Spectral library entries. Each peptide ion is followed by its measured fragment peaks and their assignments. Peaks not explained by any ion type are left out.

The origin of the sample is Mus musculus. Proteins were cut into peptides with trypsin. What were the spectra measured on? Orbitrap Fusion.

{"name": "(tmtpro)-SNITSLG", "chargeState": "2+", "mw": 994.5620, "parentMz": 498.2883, "masses": [171.08, 173.13, 189.09, 189.12, 201.12, 305.22, 392.25, 478.30, 488.28, 506.29, 591.38, 619.38, 702.41, 720.42, 779.46, 789.44, 807.45], "heights": [7, 21, 1, 10, 6, 4, 12, 6, 6, 100, 15, 20, 8, 8, 2, 14, 4], "ann": ["int. TS-H2O", "int. SL-CO", "int. TS", "y2", "int. SL", "intact tag", "b1", "a2", "b2-H2O", "b2", "a3", "b3", "b4-H2O", "b4", "a5", "b5-H2O", "b5"]}
Estimated probability: 0.95

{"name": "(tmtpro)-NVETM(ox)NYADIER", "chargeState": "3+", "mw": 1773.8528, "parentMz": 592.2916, "masses": [136.08, 158.09, 175.12, 249.09, 250.12, 262.09, 278.11, 287.14, 304.16, 305.22, 350.14, 391.26, 417.25, 419.26, 490.33, 515.25, 518.33, 532.27, 603.31, 619.37, 647.37, 730.41, 748.42, 766.37, 863.39, 880.42, 963.45, 1064.50], "heights": [26, 6, 46, 4, 12, 7, 7, 11, 12, 7, 8, 8, 54, 100, 30, 4, 66, 29, 58, 8, 51, 25, 17, 24, 10, 26, 11, 6], "ann": ["imm. Y", "y1-NH3", "y1", "int. TM(ox)", "int. NY-CO", "int. M(ox)N", "int. NY", "y2-NH3", "y2", "intact tag", "int. YAD", "a1", "y3", "b1", "a2", "y4-NH3", "b2", "y4", "y5", "a3", "b3", "b4-H2O", "b4", "y6", "y7-NH3", "y7", "y8-CH4SO", "y9-CH4SO"]}
Estimated probability: 0.99

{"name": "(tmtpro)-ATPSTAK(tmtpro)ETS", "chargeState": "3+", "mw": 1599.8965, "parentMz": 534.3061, "masses": [189.09, 207.10, 305.22, 376.25, 459.29, 477.30, 562.35, 605.40, 633.39, 643.38, 661.39, 744.42, 762.44, 768.44], "heights": [4, 8, 39, 32, 17, 100, 13, 6, 19, 21, 13, 9, 8, 6], "ann": ["y2-H2O", "y2", "intact tag", "b1", "b2-H2O", "b2", "int. K(tmtpro)E", "int. TAK(tmtpro)", "b7 2+", "b4-H2O", "b4", "b5-H2O", "b5", "y4"]}
Estimated probability: 0.99

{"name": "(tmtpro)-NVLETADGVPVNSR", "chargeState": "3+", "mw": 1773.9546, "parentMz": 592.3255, "masses": [169.13, 197.13, 286.66, 419.26, 518.33, 555.29, 572.32, 603.42, 631.41, 728.41, 760.45, 843.43], "heights": [15, 9, 14, 32, 98, 11, 100, 8, 29, 34, 36, 19], "ann": ["int. VP-CO", "int. VP", "y5 2+", "b1", "b2", "y5-NH3", "y5", "a3", "b3", "y7", "b4", "y8"]}
Estimated probability: 0.99

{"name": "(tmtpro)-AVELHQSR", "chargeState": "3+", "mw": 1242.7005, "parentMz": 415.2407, "masses": [110.07, 158.09, 175.12, 229.12, 262.15, 264.14, 266.13, 305.22, 348.26, 372.20, 376.25, 390.21, 447.33, 475.32, 527.27, 604.36, 640.35, 769.40, 868.47], "heights": [100, 18, 31, 9, 19, 27, 20, 15, 41, 15, 83, 69, 10, 54, 30, 41, 21, 14, 19], "ann": ["imm. H", "y1-NH3", "y1", "int. VE", "y2", "y4 2+", "int. HQ", "intact tag", "a1", "y3-H2O", "b1", "y3", "a2", "b2", "y4", "b3", "y5", "y6", "y7"]}
Estimated probability: 0.99